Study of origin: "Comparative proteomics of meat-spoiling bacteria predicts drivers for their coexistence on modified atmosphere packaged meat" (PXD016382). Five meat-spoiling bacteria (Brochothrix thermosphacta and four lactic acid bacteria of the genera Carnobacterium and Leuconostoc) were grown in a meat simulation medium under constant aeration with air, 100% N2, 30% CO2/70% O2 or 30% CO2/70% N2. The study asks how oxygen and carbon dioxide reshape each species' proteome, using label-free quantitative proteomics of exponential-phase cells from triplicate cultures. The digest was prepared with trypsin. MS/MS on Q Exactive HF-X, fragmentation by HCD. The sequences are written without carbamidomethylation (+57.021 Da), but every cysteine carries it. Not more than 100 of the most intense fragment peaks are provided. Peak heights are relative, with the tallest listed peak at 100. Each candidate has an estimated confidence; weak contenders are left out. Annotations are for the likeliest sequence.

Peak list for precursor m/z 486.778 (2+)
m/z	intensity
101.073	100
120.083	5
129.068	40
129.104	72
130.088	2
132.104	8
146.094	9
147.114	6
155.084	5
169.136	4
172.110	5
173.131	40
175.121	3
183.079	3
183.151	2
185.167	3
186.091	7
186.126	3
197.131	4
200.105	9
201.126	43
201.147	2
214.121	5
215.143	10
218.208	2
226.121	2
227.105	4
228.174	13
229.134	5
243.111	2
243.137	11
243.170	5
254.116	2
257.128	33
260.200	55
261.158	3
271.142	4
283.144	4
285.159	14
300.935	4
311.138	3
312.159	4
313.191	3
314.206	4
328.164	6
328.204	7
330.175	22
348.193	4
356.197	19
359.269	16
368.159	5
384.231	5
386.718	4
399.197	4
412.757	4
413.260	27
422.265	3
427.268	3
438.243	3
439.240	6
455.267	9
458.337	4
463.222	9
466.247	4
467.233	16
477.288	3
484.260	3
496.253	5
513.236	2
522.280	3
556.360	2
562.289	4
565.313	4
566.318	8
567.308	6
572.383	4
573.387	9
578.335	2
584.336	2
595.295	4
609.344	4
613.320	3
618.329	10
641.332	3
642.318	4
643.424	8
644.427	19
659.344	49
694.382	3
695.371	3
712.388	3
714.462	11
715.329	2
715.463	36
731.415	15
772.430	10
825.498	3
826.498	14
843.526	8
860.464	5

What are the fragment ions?
y1 +K (147.114), y2 +N (261.158), y3 +S (348.193), y4 +D (463.222), y5 +V (562.289), y6 +P (659.344), y6^2 (330.175), y7 +L (772.430), y7^2 (386.718), b2 +SL (201.126), y1-H2O (129.104), y1-NH3 (130.088), y6-H2O (641.332), y6-NH3 (642.318), b7-H2O (694.382), a2 (173.131), PVD internal (312.159), PVDSN internal (513.236)

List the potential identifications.
1. SLLPVDSNK (99%)